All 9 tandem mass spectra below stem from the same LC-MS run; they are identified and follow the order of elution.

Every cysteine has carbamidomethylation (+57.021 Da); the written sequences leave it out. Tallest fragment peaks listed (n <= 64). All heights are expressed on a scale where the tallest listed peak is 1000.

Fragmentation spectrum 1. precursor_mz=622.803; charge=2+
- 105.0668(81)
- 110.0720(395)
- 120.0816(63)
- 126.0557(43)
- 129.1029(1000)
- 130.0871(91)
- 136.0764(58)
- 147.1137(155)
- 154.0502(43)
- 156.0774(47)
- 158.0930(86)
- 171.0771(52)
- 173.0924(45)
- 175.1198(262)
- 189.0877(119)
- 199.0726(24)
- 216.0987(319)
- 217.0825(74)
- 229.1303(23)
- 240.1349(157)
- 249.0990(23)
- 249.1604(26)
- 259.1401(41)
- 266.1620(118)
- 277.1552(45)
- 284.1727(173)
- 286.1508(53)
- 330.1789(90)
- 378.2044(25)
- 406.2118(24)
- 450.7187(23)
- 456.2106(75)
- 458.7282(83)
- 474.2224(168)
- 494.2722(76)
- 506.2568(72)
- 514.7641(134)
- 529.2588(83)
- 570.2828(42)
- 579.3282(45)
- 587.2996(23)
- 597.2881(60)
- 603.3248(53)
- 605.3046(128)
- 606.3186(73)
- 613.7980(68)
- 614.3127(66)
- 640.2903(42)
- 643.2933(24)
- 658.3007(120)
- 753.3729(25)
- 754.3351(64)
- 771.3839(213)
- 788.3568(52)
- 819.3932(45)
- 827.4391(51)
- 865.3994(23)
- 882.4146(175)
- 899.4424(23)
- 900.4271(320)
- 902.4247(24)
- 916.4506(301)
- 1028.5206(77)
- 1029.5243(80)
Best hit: SEKELENMHK 99%
Chemical formula: C51H85N15O19S
Protein: Microtubule-actin cross-linking factor 1, isoforms 1/2/3/4/5 (MACF1, Q9UPN3)
Species: Homo sapiens
What each peak is: imm H at 110.0720, y(1)-H2O at 129.1029, y(1)-NH3 at 130.0871, y(1) at 147.1137, a(2) at 189.0877, b(2)-H2O at 199.0726, b(2) at 217.0825, y(2)-H2O at 266.1620, y(2) at 284.1727, y(7)^2+ at 450.7187, b(4)-H2O at 456.2106, b(4) at 474.2224, y(8)-NH3^2+ at 506.2568, y(8)^2+ at 514.7641, y(4) at 529.2588, b(5)-NH3 at 570.2828, b(5) at 587.2996, prec-H2O^2+ at 613.7980, y(5)-H2O at 640.2903, y(5) at 658.3007, y(6)-H2O at 753.3729, y(6) at 771.3839, y(7)-H2O at 882.4146, y(7) at 900.4271, y(8) at 1028.5206, y(8) iso1 at 1029.5243

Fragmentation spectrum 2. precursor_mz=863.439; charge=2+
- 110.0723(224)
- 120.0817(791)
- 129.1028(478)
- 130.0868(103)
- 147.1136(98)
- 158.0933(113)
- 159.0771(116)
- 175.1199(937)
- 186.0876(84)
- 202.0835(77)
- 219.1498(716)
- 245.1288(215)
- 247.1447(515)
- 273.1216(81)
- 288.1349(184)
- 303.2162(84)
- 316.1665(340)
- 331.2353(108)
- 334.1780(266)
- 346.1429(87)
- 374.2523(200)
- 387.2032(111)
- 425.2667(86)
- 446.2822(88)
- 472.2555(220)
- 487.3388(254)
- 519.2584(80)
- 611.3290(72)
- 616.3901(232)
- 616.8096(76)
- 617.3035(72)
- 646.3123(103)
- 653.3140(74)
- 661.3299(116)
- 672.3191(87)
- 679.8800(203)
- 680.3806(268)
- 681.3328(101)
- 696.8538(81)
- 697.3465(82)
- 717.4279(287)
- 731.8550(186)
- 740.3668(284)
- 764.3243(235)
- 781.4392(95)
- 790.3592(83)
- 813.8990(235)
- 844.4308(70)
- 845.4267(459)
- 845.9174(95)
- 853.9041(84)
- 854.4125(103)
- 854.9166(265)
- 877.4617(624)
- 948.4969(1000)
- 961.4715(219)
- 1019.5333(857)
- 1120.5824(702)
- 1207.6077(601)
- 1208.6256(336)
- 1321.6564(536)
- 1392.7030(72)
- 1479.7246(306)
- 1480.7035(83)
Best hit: VFSANSTAACTELAKR 99%
Chemical formula: C72H120N22O25S
Protein: Phosphoribosyl pyrophosphate synthase-associated protein 1 (PRPSAP1, Q14558)
Species: Homo sapiens
What each peak is: imm F at 120.0817, y(1)-NH3 at 158.0933, int. SA at 159.0771, y(1) at 175.1199, int. AN at 186.0876, int. NS at 202.0835, a(2) at 219.1498, b(2) at 247.1447, int. SAN at 273.1216, y(2) at 303.2162, b(3)-H2O at 316.1665, b(3) at 334.1780, y(3) at 374.2523, b(4)-H2O at 387.2032, y(4) at 487.3388, b(5) at 519.2584, y(12)^2+ at 661.3299, y(13)^2+ at 696.8538, y(6) at 717.4279, y(14)-NH3^2+ at 731.8550, y(14)^2+ at 740.3668, y(15)^2+ at 813.8990, prec-NH3^2+ at 854.9166, y(7) at 877.4617, y(8) at 948.4969, y(9) at 1019.5333, y(10) at 1120.5824, y(11) at 1207.6077, y(12) at 1321.6564, y(13) at 1392.7030, y(14) at 1479.7246

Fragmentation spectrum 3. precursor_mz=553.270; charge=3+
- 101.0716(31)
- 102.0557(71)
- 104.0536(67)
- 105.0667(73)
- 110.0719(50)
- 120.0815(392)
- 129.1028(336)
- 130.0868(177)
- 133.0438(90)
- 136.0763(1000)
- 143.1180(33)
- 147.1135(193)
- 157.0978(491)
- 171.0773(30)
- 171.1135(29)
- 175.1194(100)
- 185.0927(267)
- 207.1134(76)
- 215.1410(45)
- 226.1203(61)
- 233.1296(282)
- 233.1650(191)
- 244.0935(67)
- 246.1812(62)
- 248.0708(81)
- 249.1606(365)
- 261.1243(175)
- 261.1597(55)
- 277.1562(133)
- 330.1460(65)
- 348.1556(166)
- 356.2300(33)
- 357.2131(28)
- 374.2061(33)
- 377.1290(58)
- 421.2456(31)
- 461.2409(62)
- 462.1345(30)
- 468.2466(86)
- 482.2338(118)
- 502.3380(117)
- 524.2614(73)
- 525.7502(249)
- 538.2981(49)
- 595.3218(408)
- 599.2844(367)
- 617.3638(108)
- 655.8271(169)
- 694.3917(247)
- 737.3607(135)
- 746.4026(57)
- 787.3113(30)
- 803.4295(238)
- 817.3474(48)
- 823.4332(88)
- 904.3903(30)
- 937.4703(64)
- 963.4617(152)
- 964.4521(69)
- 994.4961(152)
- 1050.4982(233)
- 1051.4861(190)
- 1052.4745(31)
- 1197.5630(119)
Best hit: SPYLFSCGEDKQVK 99%
Chemical formula: C73H112N18O24S
Protein: Pleiotropic regulator 1 (PLRG1, O43660)
Species: Homo sapiens
What each peak is: imm Q at 101.0716, imm E at 102.0557, imm F at 120.0815, y(1)-H2O at 129.1028, y(1)-NH3 at 130.0868, imm C(cam) at 133.0438, imm Y at 136.0763, y(1) at 147.1135, a(2) at 157.0978, b(2) at 185.0927, int. PY-CO at 233.1296, int. LF-CO at 233.1650, y(2) at 246.1812, int. SC at 248.0708, int. YL-CO at 249.1606, int. PY at 261.1243, int. LF at 261.1597, int. YL at 277.1562, b(3)-H2O at 330.1460, b(3) at 348.1556, y(3)-H2O at 356.2300, y(3)-NH3 at 357.2131, int. PYL at 374.2061, b(4) at 461.2409, int. CGED at 462.1345, y(8)^2+ at 482.2338, y(4) at 502.3380, y(13)^3+ at 524.2614, y(9)^2+ at 525.7502, y(10)^2+ at 599.2844, y(5) at 617.3638, y(11)^2+ at 655.8271, y(12)^2+ at 737.3607, y(6) at 746.4026, y(7) at 803.4295, y(8) at 963.4617, y(9) at 1050.4982, y(10) at 1197.5630

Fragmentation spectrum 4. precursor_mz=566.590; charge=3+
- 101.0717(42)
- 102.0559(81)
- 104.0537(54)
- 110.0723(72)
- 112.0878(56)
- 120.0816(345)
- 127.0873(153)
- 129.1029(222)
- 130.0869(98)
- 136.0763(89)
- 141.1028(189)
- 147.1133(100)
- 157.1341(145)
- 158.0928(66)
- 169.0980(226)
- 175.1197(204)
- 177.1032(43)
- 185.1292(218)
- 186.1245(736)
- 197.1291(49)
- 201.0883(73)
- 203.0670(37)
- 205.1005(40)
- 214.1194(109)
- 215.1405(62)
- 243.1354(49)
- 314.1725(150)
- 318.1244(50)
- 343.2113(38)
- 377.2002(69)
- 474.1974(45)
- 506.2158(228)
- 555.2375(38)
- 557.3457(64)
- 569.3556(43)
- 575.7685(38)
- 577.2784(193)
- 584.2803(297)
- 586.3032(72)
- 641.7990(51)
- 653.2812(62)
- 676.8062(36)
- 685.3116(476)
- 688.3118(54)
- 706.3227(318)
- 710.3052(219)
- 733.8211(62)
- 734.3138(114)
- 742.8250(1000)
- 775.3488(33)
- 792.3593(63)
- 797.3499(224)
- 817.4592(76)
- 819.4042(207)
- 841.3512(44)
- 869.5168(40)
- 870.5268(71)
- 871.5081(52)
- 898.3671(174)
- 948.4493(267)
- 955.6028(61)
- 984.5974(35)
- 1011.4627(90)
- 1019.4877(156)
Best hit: NVDSDRLGMGFGNCR 99%
Chemical formula: C67H108N24O24S2
Protein: ADP-ribosylation factor GTPase-activating protein 3 (ARFGAP3, Q9NP61)
Species: Homo sapiens
What each peak is: imm M at 104.0537, imm R-NH3 at 112.0878, imm F at 120.0816, y(1)-NH3 at 158.0928, y(1) at 175.1197, a(2) at 186.1245, int. DS at 203.0670, b(2) at 214.1194, y(2)-NH3 at 318.1244, int. DSDR at 474.1974, y(4) at 506.2158, y(10)-NH3^2+ at 575.7685, y(10)^2+ at 584.2803, y(11)^2+ at 641.7990, y(5) at 653.2812, y(12)-NH3^2+ at 676.8062, y(12)^2+ at 685.3116, y(6) at 710.3052, y(13)-H2O^2+ at 733.8211, y(13)-NH3^2+ at 734.3138, y(13)^2+ at 742.8250, y(14)^2+ at 792.3593, y(7) at 841.3512, y(8) at 898.3671, y(9) at 1011.4627

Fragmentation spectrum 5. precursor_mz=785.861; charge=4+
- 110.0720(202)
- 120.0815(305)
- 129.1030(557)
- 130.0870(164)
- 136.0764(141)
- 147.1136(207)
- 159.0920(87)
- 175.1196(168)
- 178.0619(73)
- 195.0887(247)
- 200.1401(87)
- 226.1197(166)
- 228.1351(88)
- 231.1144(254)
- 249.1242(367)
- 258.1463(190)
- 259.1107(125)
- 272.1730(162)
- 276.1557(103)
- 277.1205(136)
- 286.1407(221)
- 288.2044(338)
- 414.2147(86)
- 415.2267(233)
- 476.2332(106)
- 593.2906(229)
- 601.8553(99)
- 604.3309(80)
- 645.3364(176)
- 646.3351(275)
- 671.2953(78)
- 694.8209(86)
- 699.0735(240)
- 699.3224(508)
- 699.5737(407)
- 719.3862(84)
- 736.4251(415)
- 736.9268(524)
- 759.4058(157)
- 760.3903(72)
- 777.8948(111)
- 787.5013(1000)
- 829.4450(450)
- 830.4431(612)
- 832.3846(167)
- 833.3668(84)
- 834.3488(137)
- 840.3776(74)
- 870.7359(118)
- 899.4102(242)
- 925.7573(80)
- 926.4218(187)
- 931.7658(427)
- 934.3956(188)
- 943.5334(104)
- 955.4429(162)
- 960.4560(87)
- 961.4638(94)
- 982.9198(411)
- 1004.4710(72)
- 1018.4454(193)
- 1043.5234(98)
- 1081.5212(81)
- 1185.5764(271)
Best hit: EFAPSDEELDSYRRGEEWDPQKAEEK 90%
Chemical formula: C135H198N36O51
Protein: Sperm-associated antigen 7 (SPAG7, O75391)
Species: Homo sapiens
What each peak is: imm F at 120.0815, y(1)-H2O at 129.1030, y(1)-NH3 at 130.0870, imm Y at 136.0764, y(1) at 147.1136, imm W at 159.0920, a(2) at 249.1242, y(2)-H2O at 258.1463, b(2)-H2O at 259.1107, y(2) at 276.1557, b(2) at 277.1205, y(7)^2+ at 415.2267, y(4) at 476.2332, y(5) at 604.3309, int. PSDEEL at 671.2953, y(11)^2+ at 694.8209, y(23)^4+ at 699.0735, y(23)^4+ iso1 at 699.3224, y(23)^4+ iso2 at 699.5737, y(7) at 829.4450, y(22)^3+ at 899.4102, y(23)^3+ at 931.7658, y(24)^3+ at 955.4429, y(16)^2+ at 1004.4710, b(9) at 1018.4454

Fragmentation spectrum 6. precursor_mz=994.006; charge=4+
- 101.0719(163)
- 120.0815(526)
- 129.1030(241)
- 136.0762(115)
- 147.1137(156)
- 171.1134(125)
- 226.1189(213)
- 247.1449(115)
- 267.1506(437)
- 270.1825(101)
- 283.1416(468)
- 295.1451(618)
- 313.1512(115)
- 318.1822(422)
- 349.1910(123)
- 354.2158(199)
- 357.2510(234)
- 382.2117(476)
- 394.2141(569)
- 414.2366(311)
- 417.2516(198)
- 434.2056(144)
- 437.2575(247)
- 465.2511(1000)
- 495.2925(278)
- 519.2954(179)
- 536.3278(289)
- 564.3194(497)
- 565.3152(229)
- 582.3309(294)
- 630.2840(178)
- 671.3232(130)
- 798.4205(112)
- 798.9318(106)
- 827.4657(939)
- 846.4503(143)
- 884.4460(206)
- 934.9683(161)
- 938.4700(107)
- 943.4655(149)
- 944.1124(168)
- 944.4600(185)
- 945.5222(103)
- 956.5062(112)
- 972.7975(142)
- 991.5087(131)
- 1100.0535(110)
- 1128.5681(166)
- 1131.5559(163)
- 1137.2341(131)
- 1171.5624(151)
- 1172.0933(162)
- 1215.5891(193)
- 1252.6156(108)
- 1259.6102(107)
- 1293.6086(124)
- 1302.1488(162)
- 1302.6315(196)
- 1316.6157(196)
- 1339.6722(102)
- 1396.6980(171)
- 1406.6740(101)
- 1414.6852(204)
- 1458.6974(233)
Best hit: FFVAVPGQVISPQSSSSGTDLTGDKAGPSAQEPGSQTPLK 90%
Chemical formula: C173H274N46O61
Protein: C-Jun-amino-terminal kinase-interacting protein 4 (SPAG9, O60271)
Species: Homo sapiens
What each peak is: imm Q at 101.0719, imm F at 120.0815, y(1)-H2O at 129.1030, y(1) at 147.1137, int. VA at 171.1134, int. PQ at 226.1189, int. FV at 247.1449, a(2) at 267.1506, int. VAV at 270.1825, int. PGQ at 283.1416, b(2) at 295.1451, int. SPQ at 313.1512, int. FVA at 318.1822, int. KAGP at 354.2158, y(3) at 357.2510, int. VPGQ at 382.2117, b(3) at 394.2141, y(8)^2+ at 414.2366, int. FVAV at 417.2516, a(4) at 437.2575, b(4) at 465.2511, int. PGQVI at 495.2925, a(5) at 536.3278, b(5) at 564.3194, y(16)^2+ at 798.4205, y(8) at 827.4657, b(8) at 846.4503, y(18)^2+ at 884.4460, y(19)^2+ at 934.9683, y(29)^3+ at 943.4655, b(9) at 945.5222, y(9) at 956.5062, y(20)^2+ at 991.5087, y(35)^3+ at 1137.2341, y(24)^2+ at 1171.5624, y(27)-NH3^2+ at 1293.6086, y(27)^2+ at 1302.1488, y(13) at 1339.6722, y(14) at 1396.6980, y(29)^2+ at 1414.6852

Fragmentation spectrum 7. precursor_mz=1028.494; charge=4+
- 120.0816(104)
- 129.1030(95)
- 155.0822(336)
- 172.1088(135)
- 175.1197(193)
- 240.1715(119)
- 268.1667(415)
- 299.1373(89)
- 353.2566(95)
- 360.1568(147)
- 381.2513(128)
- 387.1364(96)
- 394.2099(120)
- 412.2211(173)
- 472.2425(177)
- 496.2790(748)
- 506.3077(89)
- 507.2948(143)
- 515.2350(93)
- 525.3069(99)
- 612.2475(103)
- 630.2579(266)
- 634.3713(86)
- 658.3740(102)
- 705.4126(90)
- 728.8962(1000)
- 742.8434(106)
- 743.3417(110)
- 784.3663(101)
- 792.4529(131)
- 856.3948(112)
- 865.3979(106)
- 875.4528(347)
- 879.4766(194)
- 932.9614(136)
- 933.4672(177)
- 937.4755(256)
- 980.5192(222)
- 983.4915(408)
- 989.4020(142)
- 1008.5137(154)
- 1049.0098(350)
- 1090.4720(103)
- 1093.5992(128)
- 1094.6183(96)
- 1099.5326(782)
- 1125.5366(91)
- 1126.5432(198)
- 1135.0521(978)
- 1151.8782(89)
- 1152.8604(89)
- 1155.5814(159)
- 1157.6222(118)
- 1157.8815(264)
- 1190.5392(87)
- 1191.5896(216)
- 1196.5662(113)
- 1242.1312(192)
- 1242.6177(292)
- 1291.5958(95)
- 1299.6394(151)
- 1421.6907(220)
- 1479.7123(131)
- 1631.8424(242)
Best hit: GSPGLLDPCEKDPFDTLATMTDQQREDITSSAQFALR 99%
Chemical formula: C174H276N48O63S2
Protein: Zinc finger RNA-binding protein (ZFR, Q96KR1)
Species: Homo sapiens
What each peak is: imm F at 120.0816, int. PG at 155.0822, y(1) at 175.1197, int. PGL at 268.1667, b(4) at 299.1373, int. DPF at 360.1568, int. PGLL at 381.2513, int. PCE at 387.1364, b(5)-H2O at 394.2099, b(5) at 412.2211, int. PGLLD at 496.2790, y(4) at 506.3077, b(6)-H2O at 507.2948, b(6) at 525.3069, int. PCEKD at 630.2579, y(5) at 634.3713, y(6) at 705.4126, b(16)-H2O^2+ at 856.3948, b(16)^2+ at 865.3979, y(15)^2+ at 875.4528, y(8) at 879.4766, y(16)^2+ at 932.9614, y(16)^2+ iso1 at 933.4672, y(9) at 980.5192, y(17)^2+ at 983.4915, y(18)^2+ at 1049.0098, y(10) at 1093.5992, y(19)^2+ at 1099.5326, y(29)^3+ at 1125.5366, y(20)-NH3^2+ at 1126.5432, y(20)^2+ at 1135.0521, y(30)^3+ at 1157.8815, y(21)^2+ at 1191.5896, y(22)^2+ at 1242.1312, y(23)^2+ at 1299.6394, y(25)^2+ at 1421.6907

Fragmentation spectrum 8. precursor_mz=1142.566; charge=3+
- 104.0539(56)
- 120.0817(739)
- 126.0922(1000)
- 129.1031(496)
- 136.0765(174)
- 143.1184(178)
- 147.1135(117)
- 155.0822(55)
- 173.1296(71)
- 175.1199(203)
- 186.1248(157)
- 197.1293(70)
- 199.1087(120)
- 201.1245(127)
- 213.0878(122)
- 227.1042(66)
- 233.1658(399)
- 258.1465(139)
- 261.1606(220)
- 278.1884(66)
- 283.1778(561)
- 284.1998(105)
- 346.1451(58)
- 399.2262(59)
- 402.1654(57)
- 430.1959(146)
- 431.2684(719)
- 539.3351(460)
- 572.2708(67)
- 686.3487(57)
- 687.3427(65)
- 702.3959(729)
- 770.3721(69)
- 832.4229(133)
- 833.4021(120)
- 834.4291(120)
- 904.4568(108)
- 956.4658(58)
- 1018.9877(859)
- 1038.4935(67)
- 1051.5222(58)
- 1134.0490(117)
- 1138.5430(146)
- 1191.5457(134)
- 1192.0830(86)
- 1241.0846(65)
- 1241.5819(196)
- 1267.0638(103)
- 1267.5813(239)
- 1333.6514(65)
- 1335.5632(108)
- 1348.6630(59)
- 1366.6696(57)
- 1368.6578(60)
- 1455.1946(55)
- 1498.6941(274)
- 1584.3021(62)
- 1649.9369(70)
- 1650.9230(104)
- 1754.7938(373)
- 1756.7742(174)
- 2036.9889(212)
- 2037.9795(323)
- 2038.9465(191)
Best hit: [Acetyl]-FLKSGDAAIVDMVPGKPMCVESFSDYPPLGR 85%; else FLK[Acetyl]SGDAAIVDMVPGKPMCVESFSDYPPLGR 15%
These differ only in where the modification sits.
Chemical formula: C153H237N37O46S3
What each peak is (best match): imm M at 104.0539, imm F at 120.0817, imm Y at 136.0765, int. PG at 155.0822, y(1) at 175.1199, int. GK at 186.1248, int. VP at 197.1293, int. PGK at 283.1778, int. AIV at 284.1998, int. VDM at 346.1451, int. AIVD at 399.2262, b(3) at 431.2684, y(5) at 539.3351, b(13)-H2O^2+ at 686.3487, y(6) at 702.3959, b(8) at 832.4229, y(8) at 904.4568, y(18)^2+ at 1018.9877, y(9) at 1051.5222, y(20)^2+ at 1134.0490, y(10) at 1138.5430, y(21)^2+ at 1191.5457, y(22)^2+ at 1241.0846, y(11) at 1267.5813, y(12)-H2O at 1348.6630, y(12) at 1366.6696, y(25)^2+ at 1368.6578, y(15) at 1754.7938, y(18) at 2036.9889, y(18) iso1 at 2037.9795

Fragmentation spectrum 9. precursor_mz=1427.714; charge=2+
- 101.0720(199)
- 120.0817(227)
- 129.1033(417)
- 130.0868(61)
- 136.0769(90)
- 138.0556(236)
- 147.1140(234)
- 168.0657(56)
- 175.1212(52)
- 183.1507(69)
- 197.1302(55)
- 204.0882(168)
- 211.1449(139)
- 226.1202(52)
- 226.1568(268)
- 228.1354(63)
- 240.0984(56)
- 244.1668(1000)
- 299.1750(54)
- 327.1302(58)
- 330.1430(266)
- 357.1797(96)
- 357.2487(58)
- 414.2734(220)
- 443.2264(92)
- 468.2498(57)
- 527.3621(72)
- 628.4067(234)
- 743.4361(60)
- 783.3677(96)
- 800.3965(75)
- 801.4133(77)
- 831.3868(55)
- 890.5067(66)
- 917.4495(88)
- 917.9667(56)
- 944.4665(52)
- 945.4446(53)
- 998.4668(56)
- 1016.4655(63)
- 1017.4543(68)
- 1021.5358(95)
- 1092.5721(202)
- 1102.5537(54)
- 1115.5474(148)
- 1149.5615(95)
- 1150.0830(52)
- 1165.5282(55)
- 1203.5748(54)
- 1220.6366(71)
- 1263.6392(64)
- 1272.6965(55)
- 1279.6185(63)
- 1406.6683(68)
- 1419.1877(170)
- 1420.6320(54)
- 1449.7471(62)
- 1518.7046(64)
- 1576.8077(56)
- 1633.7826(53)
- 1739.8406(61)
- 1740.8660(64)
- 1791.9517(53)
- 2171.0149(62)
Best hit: NSQLDKNSEVYQEVQAMFDTLGIPK 99%
Chemical formula: C124H196N32O43S
Protein: Protein FAM98B (FAM98B, Q52LJ0)
Species: Homo sapiens
What each peak is: imm Q at 101.0720, imm F at 120.0817, y(1)-H2O at 129.1033, y(1)-NH3 at 130.0868, imm Y at 136.0769, y(1) at 147.1140, int. IP-CO at 183.1507, int. IP at 211.1449, y(2)-H2O at 226.1568, int. VQ at 228.1354, y(2) at 244.1668, int. VQA at 299.1750, b(3) at 330.1430, int. QLD at 357.1797, y(3) at 357.2487, y(4) at 414.2734, b(4) at 443.2264, y(5) at 527.3621, y(6) at 628.4067, y(7) at 743.4361, b(7)-NH3 at 783.3677, b(7) at 800.3965, y(8) at 890.5067, b(16)^2+ at 917.4495, b(9)-H2O at 998.4668, b(9) at 1016.4655, y(9) at 1021.5358, y(10) at 1092.5721, b(10) at 1115.5474, y(11) at 1220.6366, b(12) at 1406.6683, prec-NH3^2+ at 1419.1877, b(13)-NH3 at 1518.7046, y(14) at 1576.8077, y(15) at 1739.8406

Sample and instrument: Sample from Homo sapiens. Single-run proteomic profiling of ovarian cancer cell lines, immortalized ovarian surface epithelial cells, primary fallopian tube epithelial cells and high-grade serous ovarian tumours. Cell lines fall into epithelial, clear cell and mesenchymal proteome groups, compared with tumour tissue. The sample: material: cell line; strain: IOSE397. Proteolysis was carried out with trypsin. Dissociation method: HCD.